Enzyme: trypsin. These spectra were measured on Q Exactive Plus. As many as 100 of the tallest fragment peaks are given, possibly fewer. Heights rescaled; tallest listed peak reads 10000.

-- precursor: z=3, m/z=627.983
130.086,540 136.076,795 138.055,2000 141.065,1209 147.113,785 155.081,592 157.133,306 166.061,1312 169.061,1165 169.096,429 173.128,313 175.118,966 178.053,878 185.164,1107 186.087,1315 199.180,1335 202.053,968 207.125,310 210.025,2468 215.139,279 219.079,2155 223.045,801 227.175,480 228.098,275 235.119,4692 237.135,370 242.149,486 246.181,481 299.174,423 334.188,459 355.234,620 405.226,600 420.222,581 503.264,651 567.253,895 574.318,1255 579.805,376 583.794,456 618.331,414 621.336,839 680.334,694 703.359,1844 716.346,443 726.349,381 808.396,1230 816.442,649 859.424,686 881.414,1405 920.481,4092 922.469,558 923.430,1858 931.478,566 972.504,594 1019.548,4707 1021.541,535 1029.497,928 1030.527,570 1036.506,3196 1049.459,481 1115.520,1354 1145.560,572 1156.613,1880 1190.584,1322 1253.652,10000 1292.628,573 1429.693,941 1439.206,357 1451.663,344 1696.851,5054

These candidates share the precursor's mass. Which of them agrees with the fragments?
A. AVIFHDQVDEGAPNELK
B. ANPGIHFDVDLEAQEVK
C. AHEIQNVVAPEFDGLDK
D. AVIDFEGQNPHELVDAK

Choice B, ANPGIHFDVDLEAQEVK.

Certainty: very strong, 99%
Annotated peaks:
m/z 130.086: y1-17
m/z 147.113: y1
m/z 169.061: b2-17
m/z 186.087: b2
m/z 246.181: y2
m/z 405.226: PGIH internal
m/z 574.318: y5
m/z 703.359: y6
m/z 816.442: y7
m/z 931.478: y8
m/z 1030.527: y9
m/z 1049.459: b10-17
m/z 1145.560: y10
m/z 1292.628: y11
m/z 1429.693: y12
m/z 1696.851: y15